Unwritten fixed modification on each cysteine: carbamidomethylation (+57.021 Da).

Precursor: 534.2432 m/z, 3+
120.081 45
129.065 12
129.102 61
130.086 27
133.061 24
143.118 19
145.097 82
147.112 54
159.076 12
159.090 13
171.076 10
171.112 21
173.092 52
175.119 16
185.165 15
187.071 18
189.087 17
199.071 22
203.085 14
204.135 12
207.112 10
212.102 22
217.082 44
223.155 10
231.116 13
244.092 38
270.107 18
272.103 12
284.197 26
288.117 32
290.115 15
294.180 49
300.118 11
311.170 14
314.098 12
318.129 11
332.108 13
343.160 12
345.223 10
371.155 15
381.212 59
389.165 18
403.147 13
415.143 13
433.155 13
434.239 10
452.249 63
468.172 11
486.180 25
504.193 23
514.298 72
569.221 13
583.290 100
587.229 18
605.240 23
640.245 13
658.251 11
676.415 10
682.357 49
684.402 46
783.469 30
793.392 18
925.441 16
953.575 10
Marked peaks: 120.081 imm. F; 129.102 y1-18; 130.086 y1-17; 145.097 a2; 147.112 y1; 159.076 internal AS; 173.092 b2; 187.071 internal AD; 189.087 internal DT-28; 199.071 internal DT-18; 203.085 internal MA; 217.082 internal DT; 231.116 internal VM; 244.092 internal DQ; 270.107 b3-18; 272.103 internal MAS-18; 288.117 b3; 290.115 internal MAS; 294.180 y2; 300.118 internal TDT-18; 314.098 internal DTD-18; 318.129 internal TDT; 332.108 internal DTD; 343.160 internal DQV; 371.155 b4-18; 381.212 y3; 389.165 b4; 403.147 internal ADTD; 433.155 internal DTDT; 434.239 y4-18; 452.249 y4; 486.180 b5-18; 504.193 b5; 583.290 y5; 587.229 b6-18; 605.240 b6; 682.357 y6; 793.392 y7-17; 925.441 y8
ID: TADTDTADQVMASFK
Confidence: almost certain
Monoisotopic mass: 1599.7087 Da | Mass error: -0.6 ppm | Share of listed intensity explained: 71% | Bonds covered: 12 of 14 | Taxon: Homo sapiens | Neutral mass: 1599.708 Da

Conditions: The sample derives from Homo sapiens. Conditions of this sample: clinical group: rheumatoid arthritis; material: CD8+ T cells; treatment: tocilizumab; time: 4 months; method: LC-MS/MS Q Exactive. The spectra were recorded with HCD fragmentation.